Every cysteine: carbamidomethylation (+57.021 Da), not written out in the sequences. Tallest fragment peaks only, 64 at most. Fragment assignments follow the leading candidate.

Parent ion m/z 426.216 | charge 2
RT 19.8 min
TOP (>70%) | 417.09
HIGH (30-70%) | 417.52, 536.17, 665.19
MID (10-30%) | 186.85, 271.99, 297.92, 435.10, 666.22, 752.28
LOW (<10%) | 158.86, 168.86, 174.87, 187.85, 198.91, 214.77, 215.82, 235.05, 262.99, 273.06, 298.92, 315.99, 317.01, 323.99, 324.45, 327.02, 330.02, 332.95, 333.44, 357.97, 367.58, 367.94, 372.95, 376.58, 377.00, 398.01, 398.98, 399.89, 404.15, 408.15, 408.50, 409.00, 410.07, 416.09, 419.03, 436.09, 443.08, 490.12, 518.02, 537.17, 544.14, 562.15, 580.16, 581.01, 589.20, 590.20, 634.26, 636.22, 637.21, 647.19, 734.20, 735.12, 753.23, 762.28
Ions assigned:
  158.86 a2+
  186.85 b2+
  271.99 y2+
  297.92 b3-H2O+
  315.99 b3+
  323.99 y5-H2O++
  376.58 y6++
  417.52 prec-H2O++
  435.10 y3+
  436.09 y3+ isotope
  536.17 y4+
  537.17 y4+ isotope
  562.15 b5-H2O+
  580.16 b5+
  581.01 b5+ isotope
  647.19 y5-H2O+
  665.19 y5+
  666.22 y5+ isotope
  734.20 y6-H2O+
  735.12 y6-H2O+ isotope
  752.28 y6+
  753.23 y6+ isotope
Likeliest peptide: VSETYPR
Estimated confidence: 0.99
Cleavages seen: 5 of 6
Measured neutral mass: 850.417 Da
Residues whose order the peaks leave open: P6-R7

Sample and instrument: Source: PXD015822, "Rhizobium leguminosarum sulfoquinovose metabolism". In terms of species, the sample is from Rhizobium cf. leguminosarum. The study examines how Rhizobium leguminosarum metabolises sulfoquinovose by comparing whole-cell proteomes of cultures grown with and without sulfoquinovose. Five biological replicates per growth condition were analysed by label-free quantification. The sample: material: whole cell lysate; treatment: sulfoquinovose. The peptides result from digestion with trypsin. The fragmentation method was CID, and the measurements were made on LTQ Orbitrap Elite. MS2 resolution: low (0.5 m/z tolerance).